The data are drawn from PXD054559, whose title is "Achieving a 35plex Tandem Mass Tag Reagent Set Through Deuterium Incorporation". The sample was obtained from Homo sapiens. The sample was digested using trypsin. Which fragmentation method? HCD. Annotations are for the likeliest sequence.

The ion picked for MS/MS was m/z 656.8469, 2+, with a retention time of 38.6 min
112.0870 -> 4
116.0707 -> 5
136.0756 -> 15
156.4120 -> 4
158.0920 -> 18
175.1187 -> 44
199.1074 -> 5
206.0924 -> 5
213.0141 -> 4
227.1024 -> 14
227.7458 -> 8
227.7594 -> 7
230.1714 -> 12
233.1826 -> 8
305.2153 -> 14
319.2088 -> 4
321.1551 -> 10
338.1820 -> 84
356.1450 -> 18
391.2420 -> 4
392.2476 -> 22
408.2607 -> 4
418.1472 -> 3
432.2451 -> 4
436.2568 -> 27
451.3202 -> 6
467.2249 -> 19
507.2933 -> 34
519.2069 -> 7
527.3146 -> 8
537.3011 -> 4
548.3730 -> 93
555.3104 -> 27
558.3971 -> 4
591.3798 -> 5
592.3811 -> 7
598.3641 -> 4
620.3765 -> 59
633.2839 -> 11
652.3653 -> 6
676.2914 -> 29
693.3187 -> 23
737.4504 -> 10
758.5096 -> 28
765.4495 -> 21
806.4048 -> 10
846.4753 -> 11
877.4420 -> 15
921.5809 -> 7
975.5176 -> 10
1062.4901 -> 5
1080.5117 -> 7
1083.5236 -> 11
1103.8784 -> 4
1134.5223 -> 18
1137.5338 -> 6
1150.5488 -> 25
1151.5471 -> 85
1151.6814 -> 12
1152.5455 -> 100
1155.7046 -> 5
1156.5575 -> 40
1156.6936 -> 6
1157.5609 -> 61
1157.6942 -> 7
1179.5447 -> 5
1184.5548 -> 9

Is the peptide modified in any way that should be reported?
Yes, namely a TMTpro tag on the N-terminus.

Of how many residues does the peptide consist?
Residues: 8.

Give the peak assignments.
175.1187 -> y1 +R, 338.1820 -> y2 +Y, 467.2249 -> y3 +E, 693.3187 -> y5 +PE, 806.4048 -> y6 +L, 877.4420 -> y7 +A, 436.2568 -> b1 +[TMTpro]-M, 507.2933 -> b2 +A, 620.3765 -> b3 +L, 846.4753 -> b5 +PE, 975.5176 -> b6 +E, 158.0920 -> y1-NH3, 321.1551 -> y2-NH3, 676.2914 -> y5-NH3, 408.2607 -> a1, 592.3811 -> a3, 356.1450 -> int PEE, 519.2069 -> int PEEY, 112.0870 -> imm(R-NH3), 136.0756 -> imm(Y), 305.2153 -> tag ion

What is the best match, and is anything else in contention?
* [TMTpro]-MALPEEYR	0.99

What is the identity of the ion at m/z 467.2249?
The peak at m/z 467.2249 is the ion y3, which here means the last 3 residues (EYR), charge 1+.

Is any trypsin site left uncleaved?
Zero missed sites.

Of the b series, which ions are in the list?
b1, b2, b3, b5 and b6.

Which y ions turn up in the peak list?
y1, y2, y3, y5, y6 and y7.